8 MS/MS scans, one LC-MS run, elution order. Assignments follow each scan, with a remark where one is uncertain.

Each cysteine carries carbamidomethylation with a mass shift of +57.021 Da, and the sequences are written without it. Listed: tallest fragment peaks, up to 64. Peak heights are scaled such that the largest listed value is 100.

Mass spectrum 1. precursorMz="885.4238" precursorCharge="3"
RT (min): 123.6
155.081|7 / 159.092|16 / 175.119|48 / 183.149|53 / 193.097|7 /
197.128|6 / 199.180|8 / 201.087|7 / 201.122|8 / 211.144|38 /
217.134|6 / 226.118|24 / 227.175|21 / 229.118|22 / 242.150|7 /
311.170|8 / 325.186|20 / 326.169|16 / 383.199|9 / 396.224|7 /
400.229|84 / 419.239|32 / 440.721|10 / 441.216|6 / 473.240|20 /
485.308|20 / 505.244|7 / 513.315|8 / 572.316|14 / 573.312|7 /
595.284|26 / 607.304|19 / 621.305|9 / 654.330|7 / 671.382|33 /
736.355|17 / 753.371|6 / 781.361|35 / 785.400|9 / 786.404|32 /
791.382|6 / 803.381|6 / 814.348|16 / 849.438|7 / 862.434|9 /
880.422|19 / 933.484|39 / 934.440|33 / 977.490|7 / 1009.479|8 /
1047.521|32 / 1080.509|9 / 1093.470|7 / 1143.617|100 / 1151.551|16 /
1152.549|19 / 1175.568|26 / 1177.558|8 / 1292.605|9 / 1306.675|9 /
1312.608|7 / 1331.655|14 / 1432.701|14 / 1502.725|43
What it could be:
1. HASADIWVEAAPLDAEQIEGMPFR isolated at M+1 (confidence 99%)
Share of listed intensity explained: 32%; Stretches of unproven order: H1-I6, P12-L13, A15-E16, G20-M21, P22-F23
Peak assignments:
155.081|7 "n/a" / 159.092|16 "immonium W" / 175.119|48 "y1" / 183.149|53 "n/a" / 193.097|7 "n/a" /
197.128|6 "n/a" / 199.180|8 "n/a" / 201.087|7 "n/a" / 201.122|8 "n/a" / 211.144|38 "n/a" /
217.134|6 "n/a" / 226.118|24 "n/a" / 227.175|21 "n/a" / 229.118|22 "n/a" / 242.150|7 "n/a" /
311.170|8 "n/a" / 325.186|20 "n/a" / 326.169|16 "int(PLD)" / 383.199|9 "n/a" / 396.224|7 "n/a" /
400.229|84 "n/a" / 419.239|32 "y3" / 440.721|10 "b8^2" / 441.216|6 "n/a" / 473.240|20 "n/a" /
485.308|20 "n/a" / 505.244|7 "b9^2" / 513.315|8 "n/a" / 572.316|14 "n/a" / 573.312|7 "n/a" /
595.284|26 "b6" / 607.304|19 "y5" / 621.305|9 "n/a" / 654.330|7 "n/a" / 671.382|33 "n/a" /
736.355|17 "y6" / 753.371|6 "a7" / 781.361|35 "b7" / 785.400|9 "n/a" / 786.404|32 "n/a" /
791.382|6 "n/a" / 803.381|6 "n/a" / 814.348|16 "n/a" / 849.438|7 "y7" / 862.434|9 "b8-H2O" /
880.422|19 "b8" / 933.484|39 "n/a" / 934.440|33 "n/a" / 977.490|7 "y8" / 1009.479|8 "b9" /
1047.521|32 "n/a" / 1080.509|9 "b10" / 1093.470|7 "n/a" / 1143.617|100 "n/a" / 1151.551|16 "b11" /
1152.549|19 "b11 isotope" / 1175.568|26 "n/a" / 1177.558|8 "y10" / 1292.605|9 "y11" / 1306.675|9 "n/a" /
1312.608|7 "n/a" / 1331.655|14 "n/a" / 1432.701|14 "n/a" / 1502.725|43 "y13"

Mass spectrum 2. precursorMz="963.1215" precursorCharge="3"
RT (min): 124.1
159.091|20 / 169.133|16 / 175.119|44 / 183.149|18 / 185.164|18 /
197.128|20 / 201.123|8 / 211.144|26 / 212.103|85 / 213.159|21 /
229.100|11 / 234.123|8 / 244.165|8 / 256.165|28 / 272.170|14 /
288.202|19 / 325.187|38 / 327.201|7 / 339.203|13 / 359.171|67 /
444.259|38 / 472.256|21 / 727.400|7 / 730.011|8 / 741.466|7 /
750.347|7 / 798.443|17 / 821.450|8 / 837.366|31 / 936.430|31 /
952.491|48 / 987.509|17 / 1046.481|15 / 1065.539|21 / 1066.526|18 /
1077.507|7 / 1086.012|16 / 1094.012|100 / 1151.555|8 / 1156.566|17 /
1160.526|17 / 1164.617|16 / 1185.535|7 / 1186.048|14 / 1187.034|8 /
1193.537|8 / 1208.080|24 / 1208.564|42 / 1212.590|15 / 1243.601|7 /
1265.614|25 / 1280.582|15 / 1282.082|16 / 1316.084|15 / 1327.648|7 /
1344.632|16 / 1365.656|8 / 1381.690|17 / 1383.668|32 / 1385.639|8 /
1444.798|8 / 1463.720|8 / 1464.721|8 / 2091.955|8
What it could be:
1. IPNFPMPPLMN[Deamidated]NHGNYIVSMANVCR (confidence 35%)
2. IPNFPMPPLMNN[Deamidated]HGNYIVSMANVCR (confidence 35%)
3. IPNFPMPPLMNNHGNYIVSMANVCR isolated at M+1 (confidence 20%)
Peak assignments, taking the likeliest candidate:
159.091|20 "n/a" / 169.133|16 "n/a" / 175.119|44 "y1" / 183.149|18 "a2" / 185.164|18 "n/a" /
197.128|20 "n/a" / 201.123|8 "n/a" / 211.144|26 "b2" / 212.103|85 "n/a" / 213.159|21 "n/a" /
229.100|11 "n/a" / 234.123|8 "n/a" / 244.165|8 "n/a" / 256.165|28 "n/a" / 272.170|14 "n/a" /
288.202|19 "n/a" / 325.187|38 "b3" / 327.201|7 "n/a" / 339.203|13 "n/a" / 359.171|67 "int(PNF)" /
444.259|38 "a4" / 472.256|21 "b4" / 727.400|7 "n/a" / 730.011|8 "n/a" / 741.466|7 "n/a" /
750.347|7 "y6" / 798.443|17 "n/a" / 821.450|8 "n/a" / 837.366|31 "y7" / 936.430|31 "y8" /
952.491|48 "n/a" / 987.509|17 "n/a" / 1046.481|15 "n/a" / 1065.539|21 "n/a" / 1066.526|18 "n/a" /
1077.507|7 "n/a" / 1086.012|16 "y19-NH3^2" / 1094.012|100 "n/a" / 1151.555|8 "n/a" / 1156.566|17 "n/a" /
1160.526|17 "n/a" / 1164.617|16 "n/a" / 1185.535|7 "n/a" / 1186.048|14 "n/a" / 1187.034|8 "n/a" /
1193.537|8 "n/a" / 1208.080|24 "n/a" / 1208.564|42 "y21^2" / 1212.590|15 "y10" / 1243.601|7 "n/a" /
1265.614|25 "n/a" / 1280.582|15 "n/a" / 1282.082|16 "y22^2" / 1316.084|15 "n/a" / 1327.648|7 "n/a" /
1344.632|16 "n/a" / 1365.656|8 "y12-H2O" / 1381.690|17 "n/a" / 1383.668|32 "y12" / 1385.639|8 "n/a" /
1444.798|8 "n/a" / 1463.720|8 "n/a" / 1464.721|8 "n/a" / 2091.955|8 "n/a"

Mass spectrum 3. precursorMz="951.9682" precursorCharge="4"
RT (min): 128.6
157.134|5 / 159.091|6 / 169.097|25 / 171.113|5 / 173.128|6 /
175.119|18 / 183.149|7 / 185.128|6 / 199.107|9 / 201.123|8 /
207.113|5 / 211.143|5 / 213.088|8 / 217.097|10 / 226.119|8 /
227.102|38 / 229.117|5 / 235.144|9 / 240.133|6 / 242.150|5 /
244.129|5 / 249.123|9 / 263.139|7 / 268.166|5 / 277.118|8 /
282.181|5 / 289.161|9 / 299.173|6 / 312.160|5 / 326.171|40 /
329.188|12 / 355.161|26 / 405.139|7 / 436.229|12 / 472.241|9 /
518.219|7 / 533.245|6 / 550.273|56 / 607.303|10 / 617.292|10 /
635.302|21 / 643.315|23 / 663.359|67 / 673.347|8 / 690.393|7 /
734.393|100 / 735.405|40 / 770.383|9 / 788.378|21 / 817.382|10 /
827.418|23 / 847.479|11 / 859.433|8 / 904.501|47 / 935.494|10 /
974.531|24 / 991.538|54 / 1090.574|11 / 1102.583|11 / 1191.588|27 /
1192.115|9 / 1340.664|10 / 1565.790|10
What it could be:
1. VYDGSLPEVFSIDPEQPEHVGYSPAVSGIALNFNR isolated at M+1 (confidence 90%)
Share of listed intensity explained: 69%; Stretches of unproven order: V1-Y2, D3-L6, P7-D13, P14-V20, G21-V26
Peak assignments:
157.134|5 "int(IA-CO)" / 159.091|6 "n/a" / 169.097|25 "int(PA)" / 171.113|5 "int(AV)" / 173.128|6 "int(SL-CO)" /
175.119|18 "y1" / 183.149|7 "int(LP-CO)" / 185.128|6 "int(IA)" / 199.107|9 "int(PE-CO)" / 201.123|8 "int(SL)" /
207.113|5 "n/a" / 211.143|5 "int(LP)" / 213.088|8 "int(DP)" / 217.097|10 "n/a" / 226.119|8 "int(QP)" /
227.102|38 "int(PE)" / 229.117|5 "int(EV)" / 235.144|9 "a2" / 240.133|6 "n/a" / 242.150|5 "int(GIA)" /
244.129|5 "int(VSG)" / 249.123|9 "n/a" / 263.139|7 "b2" / 268.166|5 "int(PAV)" / 277.118|8 "n/a" /
282.181|5 "n/a" / 289.161|9 "y2" / 299.173|6 "int(ALN)" / 312.160|5 "n/a" / 326.171|40 "int(PEV)" /
329.188|12 "n/a" / 355.161|26 "int(PEQ)" / 405.139|7 "n/a" / 436.229|12 "y3" / 472.241|9 "n/a" /
518.219|7 "n/a" / 533.245|6 "y4-NH3" / 550.273|56 "y4" / 607.303|10 "n/a" / 617.292|10 "b6-H2O" /
635.302|21 "b6" / 643.315|23 "n/a" / 663.359|67 "y5" / 673.347|8 "n/a" / 690.393|7 "n/a" /
734.393|100 "y6" / 735.405|40 "n/a" / 770.383|9 "n/a" / 788.378|21 "n/a" / 817.382|10 "n/a" /
827.418|23 "n/a" / 847.479|11 "y7" / 859.433|8 "n/a" / 904.501|47 "y8" / 935.494|10 "n/a" /
974.531|24 "n/a" / 991.538|54 "y9" / 1090.574|11 "n/a" / 1102.583|11 "n/a" / 1191.588|27 "y22^2" /
1192.115|9 "n/a" / 1340.664|10 "y25-NH3^2" / 1565.790|10 "y15"

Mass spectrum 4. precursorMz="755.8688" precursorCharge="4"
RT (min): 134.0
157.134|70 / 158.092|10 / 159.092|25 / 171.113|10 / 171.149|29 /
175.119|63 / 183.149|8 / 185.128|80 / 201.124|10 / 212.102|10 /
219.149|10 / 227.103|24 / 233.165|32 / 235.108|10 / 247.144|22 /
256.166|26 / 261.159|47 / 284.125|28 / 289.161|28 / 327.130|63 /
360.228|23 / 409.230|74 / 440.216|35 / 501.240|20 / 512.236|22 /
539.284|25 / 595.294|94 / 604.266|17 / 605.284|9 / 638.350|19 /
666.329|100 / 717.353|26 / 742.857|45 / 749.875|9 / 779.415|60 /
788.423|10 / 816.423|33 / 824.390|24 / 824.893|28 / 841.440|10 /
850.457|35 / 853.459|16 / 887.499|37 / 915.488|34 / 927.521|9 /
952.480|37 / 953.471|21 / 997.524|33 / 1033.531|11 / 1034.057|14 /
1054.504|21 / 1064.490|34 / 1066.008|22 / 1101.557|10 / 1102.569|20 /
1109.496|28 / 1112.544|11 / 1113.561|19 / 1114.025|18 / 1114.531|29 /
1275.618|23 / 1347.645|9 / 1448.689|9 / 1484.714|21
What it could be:
1. ALAPNDLVVPEGLDFTAYDFALAGEPHR and a sodium ion in place of a proton (+21.982 Da), position not fixed by the fragments (confidence 90%)
Peak assignments:
157.134|70 "a2" / 158.092|10 "y1-NH3" / 159.092|25 "n/a" / 171.113|10 "int(GL)" / 171.149|29 "n/a" /
175.119|63 "y1" / 183.149|8 "n/a" / 185.128|80 "b2" / 201.124|10 "n/a" / 212.102|10 "int(PN)" /
219.149|10 "n/a" / 227.103|24 "int(PE)" / 233.165|32 "n/a" / 235.108|10 "int(AY)" / 247.144|22 "n/a" /
256.166|26 "b3" / 261.159|47 "n/a" / 284.125|28 "int(PEG)" / 289.161|28 "n/a" / 327.130|63 "n/a" /
360.228|23 "n/a" / 409.230|74 "y3" / 440.216|35 "n/a" / 501.240|20 "n/a" / 512.236|22 "int(PEGLD)" /
539.284|25 "n/a" / 595.294|94 "y5" / 604.266|17 "b6" / 605.284|9 "n/a" / 638.350|19 "n/a" /
666.329|100 "y6" / 717.353|26 "b7" / 742.857|45 "n/a" / 749.875|9 "n/a" / 779.415|60 "y7" /
788.423|10 "a8" / 816.423|33 "b8" / 824.390|24 "n/a" / 824.893|28 "n/a" / 841.440|10 "n/a" /
850.457|35 "y8" / 853.459|16 "n/a" / 887.499|37 "a9" / 915.488|34 "b9" / 927.521|9 "n/a" /
952.480|37 "n/a" / 953.471|21 "n/a" / 997.524|33 "y9" / 1033.531|11 "n/a" / 1034.057|14 "n/a" /
1054.504|21 "n/a" / 1064.490|34 "n/a" / 1066.008|22 "n/a" / 1101.557|10 "n/a" / 1102.569|20 "n/a" /
1109.496|28 "n/a" / 1112.544|11 "y10" / 1113.561|19 "n/a" / 1114.025|18 "n/a" / 1114.531|29 "n/a" /
1275.618|23 "y11" / 1347.645|9 "n/a" / 1448.689|9 "n/a" / 1484.714|21 "n/a"

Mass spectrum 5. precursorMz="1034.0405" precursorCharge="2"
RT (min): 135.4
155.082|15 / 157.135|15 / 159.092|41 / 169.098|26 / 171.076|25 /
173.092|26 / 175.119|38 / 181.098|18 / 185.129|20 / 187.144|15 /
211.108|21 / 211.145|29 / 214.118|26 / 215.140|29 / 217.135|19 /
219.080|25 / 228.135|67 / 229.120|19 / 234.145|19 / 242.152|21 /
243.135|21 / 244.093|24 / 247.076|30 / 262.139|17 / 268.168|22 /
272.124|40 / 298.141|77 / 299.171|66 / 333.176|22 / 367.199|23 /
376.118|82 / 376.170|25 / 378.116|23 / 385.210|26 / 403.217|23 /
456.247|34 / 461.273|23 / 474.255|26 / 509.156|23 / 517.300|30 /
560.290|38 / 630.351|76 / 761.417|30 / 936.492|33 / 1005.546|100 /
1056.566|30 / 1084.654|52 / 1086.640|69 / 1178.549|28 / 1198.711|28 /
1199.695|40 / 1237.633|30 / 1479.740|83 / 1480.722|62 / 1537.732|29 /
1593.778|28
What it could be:
1. TSTIALGNATMPFMLALADK isolated at M+1 (confidence 85%)
Share of listed intensity explained: 30%; Stretches of unproven order: T1-I4, G7-A9, T10-M11, P12-F13, M14-L15, A16-L17, D19-K20
Peak assignments:
155.082|15 "n/a" / 157.135|15 "n/a" / 159.092|41 "n/a" / 169.098|26 "n/a" / 171.076|25 "b2-H2O" /
173.092|26 "n/a" / 175.119|38 "n/a" / 181.098|18 "n/a" / 185.129|20 "n/a" / 187.144|15 "n/a" /
211.108|21 "n/a" / 211.145|29 "n/a" / 214.118|26 "n/a" / 215.140|29 "n/a" / 217.135|19 "n/a" /
219.080|25 "n/a" / 228.135|67 "n/a" / 229.120|19 "n/a" / 234.145|19 "n/a" / 242.152|21 "int(ALG)" /
243.135|21 "n/a" / 244.093|24 "n/a" / 247.076|30 "n/a" / 262.139|17 "y2" / 268.168|22 "n/a" /
272.124|40 "b3-H2O" / 298.141|77 "n/a" / 299.171|66 "n/a" / 333.176|22 "y3" / 367.199|23 "n/a" /
376.118|82 "n/a" / 376.170|25 "int(MPF)" / 378.116|23 "n/a" / 385.210|26 "b4-H2O" / 403.217|23 "b4" /
456.247|34 "b5-H2O" / 461.273|23 "n/a" / 474.255|26 "b5" / 509.156|23 "n/a" / 517.300|30 "y5" /
560.290|38 "y10-NH3^2" / 630.351|76 "n/a" / 761.417|30 "y7" / 936.492|33 "n/a" / 1005.546|100 "y9" /
1056.566|30 "n/a" / 1084.654|52 "n/a" / 1086.640|69 "n/a" / 1178.549|28 "n/a" / 1198.711|28 "n/a" /
1199.695|40 "n/a" / 1237.633|30 "y11" / 1479.740|83 "y14" / 1480.722|62 "n/a" / 1537.732|29 "n/a" /
1593.778|28 "n/a"

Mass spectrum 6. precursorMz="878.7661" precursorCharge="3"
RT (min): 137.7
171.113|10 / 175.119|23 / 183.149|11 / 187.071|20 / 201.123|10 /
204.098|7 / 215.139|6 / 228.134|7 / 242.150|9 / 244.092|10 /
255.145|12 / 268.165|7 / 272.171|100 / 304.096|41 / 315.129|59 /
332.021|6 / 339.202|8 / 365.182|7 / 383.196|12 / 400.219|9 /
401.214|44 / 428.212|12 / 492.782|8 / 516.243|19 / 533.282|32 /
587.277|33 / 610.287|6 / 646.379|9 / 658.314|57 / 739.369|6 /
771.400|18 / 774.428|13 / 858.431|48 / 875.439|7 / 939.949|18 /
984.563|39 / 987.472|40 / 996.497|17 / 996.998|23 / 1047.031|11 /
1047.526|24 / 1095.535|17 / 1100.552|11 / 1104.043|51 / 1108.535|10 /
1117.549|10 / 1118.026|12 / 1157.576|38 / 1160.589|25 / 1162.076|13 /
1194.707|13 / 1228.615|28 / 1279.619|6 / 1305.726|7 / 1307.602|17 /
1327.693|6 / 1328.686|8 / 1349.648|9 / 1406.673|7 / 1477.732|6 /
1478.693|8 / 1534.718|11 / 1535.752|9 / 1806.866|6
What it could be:
1. ADQINTLEELSAVAGLESLAADEPR with a sodium ion in place of a proton (+21.982 Da) (unlocalised) (confidence 90%)
Peak assignments:
171.113|10 "int(AV)" / 175.119|23 "y1" / 183.149|11 "n/a" / 187.071|20 "b2" / 201.123|10 "int(LS)" /
204.098|7 "n/a" / 215.139|6 "int(TL)" / 228.134|7 "int(IN)" / 242.150|9 "int(QI)" / 244.092|10 "int(DQ)" /
255.145|12 "y2-NH3" / 268.165|7 "n/a" / 272.171|100 "y2" / 304.096|41 "n/a" / 315.129|59 "b3" /
332.021|6 "n/a" / 339.202|8 "n/a" / 365.182|7 "n/a" / 383.196|12 "n/a" / 400.219|9 "a4" /
401.214|44 "y3" / 428.212|12 "b4" / 492.782|8 "n/a" / 516.243|19 "y4" / 533.282|32 "n/a" /
587.277|33 "y5" / 610.287|6 "n/a" / 646.379|9 "n/a" / 658.314|57 "y6" / 739.369|6 "b7-NH3" /
771.400|18 "y7" / 774.428|13 "n/a" / 858.431|48 "y8" / 875.439|7 "y17^2" / 939.949|18 "y18^2" /
984.563|39 "n/a" / 987.472|40 "y9" / 996.497|17 "y19^2" / 996.998|23 "y19^2 isotope" / 1047.031|11 "y20^2" /
1047.526|24 "y20^2 isotope" / 1095.535|17 "y21-NH3^2" / 1100.552|11 "y10" / 1104.043|51 "y21^2" / 1108.535|10 "n/a" /
1117.549|10 "n/a" / 1118.026|12 "n/a" / 1157.576|38 "y11" / 1160.589|25 "y22^2" / 1162.076|13 "n/a" /
1194.707|13 "n/a" / 1228.615|28 "y12" / 1279.619|6 "a12" / 1305.726|7 "n/a" / 1307.602|17 "b12" /
1327.693|6 "y13" / 1328.686|8 "y13 isotope" / 1349.648|9 "n/a" / 1406.673|7 "b13" / 1477.732|6 "n/a" /
1478.693|8 "n/a" / 1534.718|11 "b15" / 1535.752|9 "n/a" / 1806.866|6 "n/a"

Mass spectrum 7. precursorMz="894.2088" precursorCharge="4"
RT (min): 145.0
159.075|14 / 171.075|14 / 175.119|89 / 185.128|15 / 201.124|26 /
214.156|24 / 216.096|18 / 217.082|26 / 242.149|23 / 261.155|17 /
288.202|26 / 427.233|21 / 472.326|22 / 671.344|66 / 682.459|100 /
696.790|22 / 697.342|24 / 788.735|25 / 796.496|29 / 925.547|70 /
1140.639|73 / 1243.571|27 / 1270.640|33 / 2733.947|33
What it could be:
1. ALGANPGPMAFSEVFTSLQNGTIESQENPLALIR isolated at M+1 (confidence 80%)
2. ALGANPGPMAFSEVFTSLQN[Deamidated]GTIESQENPLALIR (confidence 10%)
Peak assignments, taking the likeliest candidate:
159.075|14 "int(GT)" / 171.075|14 "n/a" / 175.119|89 "y1" / 185.128|15 "b2" / 201.124|26 "int(SL)" /
214.156|24 "a3" / 216.096|18 "int(SQ)" / 217.082|26 "int(SE)" / 242.149|23 "b3" / 261.155|17 "n/a" /
288.202|26 "y2" / 427.233|21 "b5" / 472.326|22 "y4" / 671.344|66 "n/a" / 682.459|100 "y6" /
696.790|22 "n/a" / 697.342|24 "n/a" / 788.735|25 "n/a" / 796.496|29 "y7" / 925.547|70 "y8" /
1140.639|73 "y10" / 1243.571|27 "b13" / 1270.640|33 "n/a" / 2733.947|33 "n/a"

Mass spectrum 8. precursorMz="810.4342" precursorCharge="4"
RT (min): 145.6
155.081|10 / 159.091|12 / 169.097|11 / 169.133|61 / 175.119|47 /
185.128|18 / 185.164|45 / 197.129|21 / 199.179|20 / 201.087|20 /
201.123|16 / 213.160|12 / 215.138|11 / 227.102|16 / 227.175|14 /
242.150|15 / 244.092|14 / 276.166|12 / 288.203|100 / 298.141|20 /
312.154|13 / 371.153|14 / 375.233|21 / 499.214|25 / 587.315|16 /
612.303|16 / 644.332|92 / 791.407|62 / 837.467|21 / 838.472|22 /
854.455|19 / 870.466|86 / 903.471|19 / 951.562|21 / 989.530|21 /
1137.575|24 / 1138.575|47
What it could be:
1. ILLDPVDAIPASDQILSGPALAEFFGPDVTR isolated at M+1 (confidence 90%)
Share of listed intensity explained: 41%; Stretches of unproven order: L3-A8, I9-L21, A22-F24, P27-D28
Peak assignments:
155.081|10 "n/a" / 159.091|12 "n/a" / 169.097|11 "n/a" / 169.133|61 "n/a" / 175.119|47 "y1" /
185.128|18 "n/a" / 185.164|45 "n/a" / 197.129|21 "n/a" / 199.179|20 "a2" / 201.087|20 "n/a" /
201.123|16 "n/a" / 213.160|12 "n/a" / 215.138|11 "n/a" / 227.102|16 "n/a" / 227.175|14 "b2" /
242.150|15 "n/a" / 244.092|14 "n/a" / 276.166|12 "y2" / 288.203|100 "n/a" / 298.141|20 "n/a" /
312.154|13 "int(DPV)" / 371.153|14 "int(PASD)" / 375.233|21 "y3" / 499.214|25 "int(PASDQ)" / 587.315|16 "y5" /
612.303|16 "n/a" / 644.332|92 "y6" / 791.407|62 "y7" / 837.467|21 "b8" / 838.472|22 "b8 isotope" /
854.455|19 "n/a" / 870.466|86 "n/a" / 903.471|19 "n/a" / 951.562|21 "n/a" / 989.530|21 "n/a" /
1137.575|24 "n/a" / 1138.575|47 "y10"

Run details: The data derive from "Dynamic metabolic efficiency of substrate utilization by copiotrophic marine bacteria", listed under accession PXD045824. The study covers Alteromonas macleodii and Ruegeria pomeroyi DSS-3. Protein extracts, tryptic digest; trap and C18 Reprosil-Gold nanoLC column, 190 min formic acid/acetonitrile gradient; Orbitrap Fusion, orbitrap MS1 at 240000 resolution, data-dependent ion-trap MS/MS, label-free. Proteins were subjected to digestion with trypsin. The instrument was Orbitrap Fusion.